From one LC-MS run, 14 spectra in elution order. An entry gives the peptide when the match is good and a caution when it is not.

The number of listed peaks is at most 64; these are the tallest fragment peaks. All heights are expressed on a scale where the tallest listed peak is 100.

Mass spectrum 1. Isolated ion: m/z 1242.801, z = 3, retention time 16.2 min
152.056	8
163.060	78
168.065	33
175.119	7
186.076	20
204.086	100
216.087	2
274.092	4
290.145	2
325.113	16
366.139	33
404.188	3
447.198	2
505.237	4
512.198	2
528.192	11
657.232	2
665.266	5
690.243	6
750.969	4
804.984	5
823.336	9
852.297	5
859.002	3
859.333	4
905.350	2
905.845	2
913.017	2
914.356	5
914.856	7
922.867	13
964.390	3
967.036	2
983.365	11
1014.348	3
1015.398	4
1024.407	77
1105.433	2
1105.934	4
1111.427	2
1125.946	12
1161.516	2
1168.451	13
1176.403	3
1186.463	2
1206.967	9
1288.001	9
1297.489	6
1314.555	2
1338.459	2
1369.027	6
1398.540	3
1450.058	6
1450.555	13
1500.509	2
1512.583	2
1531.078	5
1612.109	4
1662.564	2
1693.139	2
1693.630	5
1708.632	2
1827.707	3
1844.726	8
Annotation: y(1) 175.119, y(2) 290.145, y(3) 404.188, y(4) 505.237, y(5) 665.266, y(7) 823.336, y(8) 983.365, y(9) 1111.427, y(10) 1168.451, y(11) 1297.489, y(12) 1398.540, y(13) 1512.583, b(4) 447.198, HexNAc-2H2O oxonium 168.065, HexNAc-H2O oxonium 186.076, HexNAc oxonium 204.086, NeuAc-H2O oxonium 274.092, HexHexNAc oxonium 366.139, HexHexNAcFuc oxonium 512.198, Hex2HexNAc oxonium 528.192, HexHexNAcNeuAc oxonium 657.232, Y2^3 750.969, Y3^3 804.984, Y4^3 859.002, Y5^3 913.017, Y0^2 922.867, Y1^2 1024.407, Y2^2 1125.946, Y3^2 1206.967, Y4^2 1288.001, Y5^2 1369.027, Y0 1844.726, Y4^3 isotope 859.333
Best candidate: FANNTEGQC[+57.0215]GTC[+57.0215]TNDR plus an N-glycan near 1882 Da; its composition is open (0.90)

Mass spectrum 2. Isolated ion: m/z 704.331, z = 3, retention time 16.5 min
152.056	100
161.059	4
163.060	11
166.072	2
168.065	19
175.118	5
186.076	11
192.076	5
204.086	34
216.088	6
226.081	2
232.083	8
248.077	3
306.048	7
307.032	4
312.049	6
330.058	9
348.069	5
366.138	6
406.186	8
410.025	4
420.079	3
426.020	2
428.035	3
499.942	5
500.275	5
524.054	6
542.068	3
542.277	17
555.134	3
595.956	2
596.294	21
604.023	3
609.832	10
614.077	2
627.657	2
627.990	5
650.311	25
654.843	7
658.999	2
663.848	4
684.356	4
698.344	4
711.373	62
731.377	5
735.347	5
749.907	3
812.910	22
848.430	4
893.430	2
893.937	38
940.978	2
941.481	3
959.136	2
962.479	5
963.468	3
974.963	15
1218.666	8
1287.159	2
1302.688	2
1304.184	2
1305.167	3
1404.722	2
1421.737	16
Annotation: y(1) 175.118, y(3) 406.186, y(6) 735.347, y(7) 848.430, y(8) 962.479, HexNAc-2H2O oxonium 168.065, HexNAc-H2O oxonium 186.076, HexNAc oxonium 204.086, HexHexNAc oxonium 366.138, Y2^3 542.277, Y3^3 596.294, Y0^2 609.832, Y4^3 650.311, Y1^2 711.373, Y2^2 812.910, Y3^2 893.937, Y4^2 974.963, Y0 1218.666, Y1 1421.737
Best candidate: KKN[+892.3172]ITLDC[+57.0215]AR (0.90)
Modified residues: an N-glycan of composition HexNAc2Hex3 on N3 and carbamidomethylation on C8
Order not fixed by the main ion series: T5-D7, C8-A9

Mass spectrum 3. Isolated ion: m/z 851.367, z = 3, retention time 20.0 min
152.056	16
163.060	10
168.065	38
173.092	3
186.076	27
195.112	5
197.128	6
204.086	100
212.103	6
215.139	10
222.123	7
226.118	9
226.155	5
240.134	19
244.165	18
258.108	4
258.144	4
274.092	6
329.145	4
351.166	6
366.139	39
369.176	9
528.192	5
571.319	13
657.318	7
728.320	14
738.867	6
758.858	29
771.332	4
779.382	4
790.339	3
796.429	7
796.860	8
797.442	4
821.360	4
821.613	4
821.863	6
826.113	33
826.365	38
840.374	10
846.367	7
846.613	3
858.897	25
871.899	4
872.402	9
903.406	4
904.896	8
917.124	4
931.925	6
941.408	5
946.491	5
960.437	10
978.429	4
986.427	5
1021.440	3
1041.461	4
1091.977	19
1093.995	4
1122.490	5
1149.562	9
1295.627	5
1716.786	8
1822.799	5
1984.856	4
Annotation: none
Best candidate: no peptide assigned

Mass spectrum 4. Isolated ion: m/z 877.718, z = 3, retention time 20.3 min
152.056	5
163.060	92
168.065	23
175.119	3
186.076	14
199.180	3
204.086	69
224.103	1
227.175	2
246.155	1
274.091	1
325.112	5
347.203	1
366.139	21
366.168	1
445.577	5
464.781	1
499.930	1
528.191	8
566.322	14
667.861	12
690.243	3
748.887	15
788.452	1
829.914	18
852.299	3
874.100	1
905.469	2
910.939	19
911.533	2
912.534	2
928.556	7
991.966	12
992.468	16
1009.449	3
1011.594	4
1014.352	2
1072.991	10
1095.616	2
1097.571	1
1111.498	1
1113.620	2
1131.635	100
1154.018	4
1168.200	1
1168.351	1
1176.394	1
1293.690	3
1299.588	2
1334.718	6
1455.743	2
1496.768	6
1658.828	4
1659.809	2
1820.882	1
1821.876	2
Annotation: y(1) 175.119, y(2) 246.155, y(3) 347.203, b(2) 227.175, a(2) 199.180, HexNAc-2H2O oxonium 168.065, HexNAc-H2O oxonium 186.076, HexNAc oxonium 204.086, HexHexNAc oxonium 366.139, Y2^3 445.577, Y0^2 464.781, Hex2HexNAc oxonium 528.191, Y1^2 566.322, Y2^2 667.861, Y3^2 748.887, Y4^2 829.914, Y5^2 910.939, Y0 928.556, Y1 1131.635, Y2 1334.718, Y3 1496.768, Y4 1658.828, Y5 1820.882, Y5 isotope 1821.876
Best candidate: IILN[+1702.5813]QTAR (0.90)
Modified residues: an N-glycan of composition HexNAc2Hex8 on N4
Order not fixed by the main ion series: L3-Q5

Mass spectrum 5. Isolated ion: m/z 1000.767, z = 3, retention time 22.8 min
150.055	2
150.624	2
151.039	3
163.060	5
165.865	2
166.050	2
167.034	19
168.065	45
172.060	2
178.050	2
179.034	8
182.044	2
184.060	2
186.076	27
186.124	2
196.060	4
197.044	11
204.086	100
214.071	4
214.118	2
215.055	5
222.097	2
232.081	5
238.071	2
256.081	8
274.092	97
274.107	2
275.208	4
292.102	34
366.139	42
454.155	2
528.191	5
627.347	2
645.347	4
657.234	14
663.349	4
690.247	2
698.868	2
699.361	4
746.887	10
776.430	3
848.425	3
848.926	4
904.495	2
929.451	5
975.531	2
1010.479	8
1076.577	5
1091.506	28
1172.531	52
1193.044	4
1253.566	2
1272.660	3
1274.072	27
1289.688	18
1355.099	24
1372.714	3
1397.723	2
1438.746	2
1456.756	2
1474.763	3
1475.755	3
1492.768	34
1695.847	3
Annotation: y(2) 275.208, y(5) 663.349, y(6) 776.430, y(7) 904.495, y(8) 975.531, y(9) 1076.577, b(2) 214.118, b(6) 627.347, a(2) 186.124, HexNAc-2H2O oxonium 168.065, HexNAc-H2O oxonium 186.076, HexNAc oxonium 204.086, NeuAc-H2O oxonium 274.092, NeuAc oxonium 292.102, HexHexNAc oxonium 366.139, Hex2HexNAc oxonium 528.191, HexHexNAcNeuAc oxonium 657.234, Y1^2 746.887, Y2^2 848.425, Y3^2 929.451, Y4^2 1010.479, Y5^2 1091.506, Y0 1289.688, Y1 1492.768, Y2 1695.847, Y2^2 isotope 848.926
Best candidate: N[+1710.5977]VTAQIC[+57.0215]IDKK (0.90)
Modified residues: an N-glycan of composition HexNAc3Hex5NeuAc1 on N1 and carbamidomethylation on C7
Order not fixed by the main ion series: N1-V2, C7-D9

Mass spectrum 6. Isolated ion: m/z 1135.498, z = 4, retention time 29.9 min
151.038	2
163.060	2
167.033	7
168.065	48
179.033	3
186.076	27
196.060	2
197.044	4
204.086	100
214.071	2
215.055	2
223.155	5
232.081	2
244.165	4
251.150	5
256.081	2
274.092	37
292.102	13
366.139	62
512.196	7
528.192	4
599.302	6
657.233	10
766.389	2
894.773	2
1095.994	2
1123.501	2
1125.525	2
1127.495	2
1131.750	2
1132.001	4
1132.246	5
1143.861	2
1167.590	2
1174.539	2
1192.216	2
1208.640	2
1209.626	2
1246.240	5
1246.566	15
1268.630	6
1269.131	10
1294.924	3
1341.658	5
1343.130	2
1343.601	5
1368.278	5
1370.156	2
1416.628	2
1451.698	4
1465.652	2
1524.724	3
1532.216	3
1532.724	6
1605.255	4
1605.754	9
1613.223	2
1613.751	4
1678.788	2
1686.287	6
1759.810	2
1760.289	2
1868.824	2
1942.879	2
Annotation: y(2) 244.165, y(5) 599.302, b(2) 251.150, b(6) 766.389, b(10) 1208.640, a(2) 223.155, HexNAc-2H2O oxonium 168.065, HexNAc-H2O oxonium 186.076, HexNAc oxonium 204.086, NeuAc-H2O oxonium 274.092, NeuAc oxonium 292.102, HexHexNAc oxonium 366.139, HexHexNAcFuc oxonium 512.196, Hex2HexNAc oxonium 528.192, HexHexNAcNeuAc oxonium 657.233, Y1+Fuc^3 894.773, Y1^2 1268.630, Y1+Fuc^2 1341.658, Y4^2 1532.216, Y1^2 isotope 1269.131, Y4^2 isotope 1532.724
Best candidate: HIWSLEISNKPNVSEPEEPK, glycosylated (about 2206 Da of glycan, composition uncertain) (0.90)

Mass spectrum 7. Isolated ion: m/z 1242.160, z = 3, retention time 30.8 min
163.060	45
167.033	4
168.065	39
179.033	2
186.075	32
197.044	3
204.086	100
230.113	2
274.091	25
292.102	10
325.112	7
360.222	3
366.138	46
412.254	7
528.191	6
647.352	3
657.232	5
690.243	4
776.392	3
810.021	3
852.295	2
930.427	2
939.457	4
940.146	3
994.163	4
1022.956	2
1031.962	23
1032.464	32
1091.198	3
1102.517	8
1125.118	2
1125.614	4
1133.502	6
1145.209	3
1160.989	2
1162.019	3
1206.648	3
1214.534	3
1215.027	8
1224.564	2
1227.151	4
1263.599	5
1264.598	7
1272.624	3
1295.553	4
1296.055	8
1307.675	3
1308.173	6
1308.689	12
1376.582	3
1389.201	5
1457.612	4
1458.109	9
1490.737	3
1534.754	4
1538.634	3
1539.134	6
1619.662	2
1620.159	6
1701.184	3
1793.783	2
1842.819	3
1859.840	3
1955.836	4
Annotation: y(3) 360.222, y(5) 647.352, y(6) 776.392, y(7) 939.457, y(8) 1102.517, y(10) 1272.624, HexNAc-2H2O oxonium 168.065, HexNAc-H2O oxonium 186.075, HexNAc oxonium 204.086, HexHexNAc oxonium 366.138, Hex2HexNAc oxonium 528.191, Y3^3 810.021, Y0^2 930.427, Y1^2 1031.962, Y2^2 1133.502, Y3^2 1214.534, Y4^2 1295.553, Y5^2 1376.582, Y0 1859.840, Y1^2 isotope 1032.464, Y3^2 isotope 1215.027, Y4^2 isotope 1296.055
Best candidate: QDNETGIYYETWNVK carrying about 1865 Da of N-glycan of unsettled composition (0.90)

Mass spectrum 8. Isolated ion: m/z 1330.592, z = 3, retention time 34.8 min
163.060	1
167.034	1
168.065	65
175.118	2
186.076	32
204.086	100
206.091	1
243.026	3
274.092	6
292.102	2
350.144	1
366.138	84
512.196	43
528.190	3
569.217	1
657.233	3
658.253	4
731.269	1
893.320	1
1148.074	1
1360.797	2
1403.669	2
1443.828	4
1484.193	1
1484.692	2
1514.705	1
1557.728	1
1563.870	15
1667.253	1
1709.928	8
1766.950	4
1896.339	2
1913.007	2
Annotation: none
Best candidate: none found

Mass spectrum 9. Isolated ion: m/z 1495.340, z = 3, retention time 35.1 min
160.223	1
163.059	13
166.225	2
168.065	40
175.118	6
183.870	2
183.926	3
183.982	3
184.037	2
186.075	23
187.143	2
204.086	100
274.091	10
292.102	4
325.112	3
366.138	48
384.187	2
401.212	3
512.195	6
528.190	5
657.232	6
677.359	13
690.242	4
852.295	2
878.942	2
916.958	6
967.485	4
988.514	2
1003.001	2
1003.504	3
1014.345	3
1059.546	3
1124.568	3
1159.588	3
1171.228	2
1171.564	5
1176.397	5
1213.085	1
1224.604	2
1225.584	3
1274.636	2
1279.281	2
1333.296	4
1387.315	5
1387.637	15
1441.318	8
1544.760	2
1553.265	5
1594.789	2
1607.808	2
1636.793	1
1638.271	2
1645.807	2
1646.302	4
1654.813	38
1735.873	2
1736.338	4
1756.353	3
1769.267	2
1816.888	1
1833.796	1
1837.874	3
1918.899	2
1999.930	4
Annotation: y(1) 175.118, y(3) 401.212, y(5) 677.359, y(8) 988.514, y(14) 1735.873, y(15)^2 916.958, y(16)^2 967.485, y(17)^2 1003.001, y(18)^2 1059.546, y(20)^2 1159.588, y(22)^2 1274.636, y(3)-17 384.187, a(2) 187.143, HexNAc-2H2O oxonium 168.065, HexNAc-H2O oxonium 186.075, HexNAc oxonium 204.086, HexHexNAc oxonium 366.138, Hex2HexNAc oxonium 528.190, Y2^3 1171.228, Y4^3 1279.281, Y5^3 1333.296, Y0^2 1553.265, Y1^2 1654.813, Y2^2 1756.353, y(17)^2 isotope 1003.504, Y2^3 isotope 1171.564
Best candidate: TLTNQTEAELATPEGIYERPVDYLPER carrying about 1378 Da of N-glycan of unsettled composition (0.90)

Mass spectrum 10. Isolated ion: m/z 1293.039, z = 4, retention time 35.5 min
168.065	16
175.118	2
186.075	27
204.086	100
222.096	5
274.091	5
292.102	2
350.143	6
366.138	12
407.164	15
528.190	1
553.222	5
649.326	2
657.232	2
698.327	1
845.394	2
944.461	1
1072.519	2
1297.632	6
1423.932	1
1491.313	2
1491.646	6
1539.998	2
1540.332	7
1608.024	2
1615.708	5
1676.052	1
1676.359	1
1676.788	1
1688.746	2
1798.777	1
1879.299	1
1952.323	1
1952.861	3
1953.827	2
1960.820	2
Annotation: y(1) 175.118, y(5) 698.327, y(6) 845.394, y(7) 944.461, y(9) 1072.519, y(11) 1297.632, HexNAc-2H2O oxonium 168.065, HexNAc-H2O oxonium 186.075, HexNAc oxonium 204.086, NeuAc-H2O oxonium 274.091, NeuAc oxonium 292.102, HexHexNAc oxonium 366.138, Hex2HexNAc oxonium 528.190, HexHexNAcNeuAc oxonium 657.232, Y1^2 1615.708, Y1+Fuc^2 1688.746, Y4^2 1879.299
Best candidate: LC[+57.0215]HTHGWN[+2141.7880]ETSEFMPQGAVFSC[+57.0215]LYR (0.90)
Modified residues: carbamidomethylation on C2, an N-glycan of composition HexNAc6Hex3Fuc1NeuAc1 on N8 and carbamidomethylation on C22
Order not fixed by the main ion series: L1-M14, P15-Q16, G17-A18, S21-Y24

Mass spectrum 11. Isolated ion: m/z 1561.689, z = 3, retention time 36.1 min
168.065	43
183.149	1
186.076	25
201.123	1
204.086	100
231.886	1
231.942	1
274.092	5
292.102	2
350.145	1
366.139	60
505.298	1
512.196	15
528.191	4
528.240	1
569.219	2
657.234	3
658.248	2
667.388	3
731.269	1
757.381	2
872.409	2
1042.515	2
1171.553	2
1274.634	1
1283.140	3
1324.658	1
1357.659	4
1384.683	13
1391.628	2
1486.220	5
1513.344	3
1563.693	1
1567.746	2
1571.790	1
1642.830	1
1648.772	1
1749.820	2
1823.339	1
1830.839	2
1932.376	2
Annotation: y(5) 505.298, y(7) 757.381, y(8) 872.409, y(10) 1042.515, y(11) 1171.553, y(13) 1357.659, y(15) 1571.790, y(16) 1642.830, b(5) 528.240, a(2) 201.123, HexNAc-2H2O oxonium 168.065, HexNAc-H2O oxonium 186.076, HexNAc oxonium 204.086, HexHexNAc oxonium 366.139, HexHexNAcFuc oxonium 512.196, Hex2HexNAc oxonium 528.191, Y0^2 1283.140, Y1^2 1384.683, Y2^2 1486.220
Best candidate: DLQGNPIANATISVEGIDHDVTSAK, glycosylated (about 2118 Da of glycan, composition uncertain) (0.90)

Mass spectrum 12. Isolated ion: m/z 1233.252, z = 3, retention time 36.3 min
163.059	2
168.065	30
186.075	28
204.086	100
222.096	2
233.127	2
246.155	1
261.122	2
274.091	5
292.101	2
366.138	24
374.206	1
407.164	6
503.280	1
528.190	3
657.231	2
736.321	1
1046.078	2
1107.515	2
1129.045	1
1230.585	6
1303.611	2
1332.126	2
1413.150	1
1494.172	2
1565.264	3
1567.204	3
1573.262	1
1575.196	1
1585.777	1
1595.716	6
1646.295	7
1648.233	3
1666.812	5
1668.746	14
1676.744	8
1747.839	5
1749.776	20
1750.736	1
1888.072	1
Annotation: none
Best candidate: unknown

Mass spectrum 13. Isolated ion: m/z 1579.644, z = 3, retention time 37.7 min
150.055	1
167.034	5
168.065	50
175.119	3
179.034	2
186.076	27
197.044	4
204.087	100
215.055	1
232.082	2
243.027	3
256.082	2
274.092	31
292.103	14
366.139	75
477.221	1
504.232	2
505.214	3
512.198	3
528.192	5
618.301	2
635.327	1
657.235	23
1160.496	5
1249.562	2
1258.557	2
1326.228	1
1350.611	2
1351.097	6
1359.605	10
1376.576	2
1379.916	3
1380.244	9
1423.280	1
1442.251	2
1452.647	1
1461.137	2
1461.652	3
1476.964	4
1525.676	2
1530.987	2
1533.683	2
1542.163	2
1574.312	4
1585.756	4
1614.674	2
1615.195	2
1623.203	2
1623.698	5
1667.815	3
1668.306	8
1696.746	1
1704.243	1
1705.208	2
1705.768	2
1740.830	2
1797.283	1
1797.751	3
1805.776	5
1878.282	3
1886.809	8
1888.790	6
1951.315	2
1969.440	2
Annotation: y(1) 175.119, y(9) 1160.496, y(11) 1376.576, b(5) 635.327, b(4)-18 504.232, b(4)-17 505.214, b(5)-17 618.301, HexNAc-2H2O oxonium 168.065, HexNAc-H2O oxonium 186.076, HexNAc oxonium 204.087, NeuAc-H2O oxonium 274.092, NeuAc oxonium 292.103, HexHexNAc oxonium 366.139, HexHexNAcFuc oxonium 512.198, Hex2HexNAc oxonium 528.192, HexHexNAcNeuAc oxonium 657.235, Y1^2 1359.605, Y2^2 1461.137, Y3^2 1542.163, Y4^2 1623.203, Y5^2 1704.243, Y4^2 isotope 1623.698
Best candidate: QQQHLFGSNVTDC[+57.0215]SGNFC[+57.0215]LFR, carrying an N-glycan of composition HexNAc4Hex6Fuc1NeuAc1 (+2221.788 Da) at an undetermined site (0.90)

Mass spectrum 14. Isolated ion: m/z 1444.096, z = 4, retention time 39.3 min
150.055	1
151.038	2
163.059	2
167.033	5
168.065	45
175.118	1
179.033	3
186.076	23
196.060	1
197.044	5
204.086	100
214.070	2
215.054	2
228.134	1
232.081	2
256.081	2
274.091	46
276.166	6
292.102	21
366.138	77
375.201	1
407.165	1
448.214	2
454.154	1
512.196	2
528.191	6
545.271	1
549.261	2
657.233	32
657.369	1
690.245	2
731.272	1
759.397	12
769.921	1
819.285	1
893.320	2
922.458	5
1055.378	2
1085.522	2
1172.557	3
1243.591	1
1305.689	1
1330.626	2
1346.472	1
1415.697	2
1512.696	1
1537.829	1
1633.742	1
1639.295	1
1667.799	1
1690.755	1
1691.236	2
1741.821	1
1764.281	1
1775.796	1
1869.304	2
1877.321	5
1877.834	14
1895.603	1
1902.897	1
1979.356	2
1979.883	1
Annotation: none
Best candidate: not identified

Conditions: The peptides result from digestion with trypsin. Fragmentation: HCD.